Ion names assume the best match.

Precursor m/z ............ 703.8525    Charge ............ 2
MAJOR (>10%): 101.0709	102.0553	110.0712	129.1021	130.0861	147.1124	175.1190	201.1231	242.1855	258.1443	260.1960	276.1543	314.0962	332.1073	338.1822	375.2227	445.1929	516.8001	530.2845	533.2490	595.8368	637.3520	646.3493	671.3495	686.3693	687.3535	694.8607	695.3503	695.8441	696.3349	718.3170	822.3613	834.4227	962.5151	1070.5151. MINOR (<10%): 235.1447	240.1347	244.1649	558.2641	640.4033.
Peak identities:
147.1124  y1 +K
276.1543  y2 +E
646.3493  y5 +ELQ
834.4227  y7 +ST
962.5151  y8 +K
332.1073  b3 +DSE
445.1929  b4 +L
129.1021  y1-H2O
130.0861  y1-NH3
258.1443  y2-H2O
314.0962  b3-H2O
694.8607  precursor-H2O^2
695.3503  precursor-NH3^2
101.0709  imm Q
102.0553  imm E
Best hit: DSELKSTELQEK (prob. 99%)
Modifications: none
Formula: C58H99N15O25
Theoretical neutral mass: 1405.6937 Da
Precursor error: -2.3 ppm
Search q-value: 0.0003
Order not shown by the fragments: D1-E3, S6-T7, E8-Q10

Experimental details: Species in the dataset: Homo sapiens and Mus musculus. Protease for the digest: trypsin. Run on Q Exactive.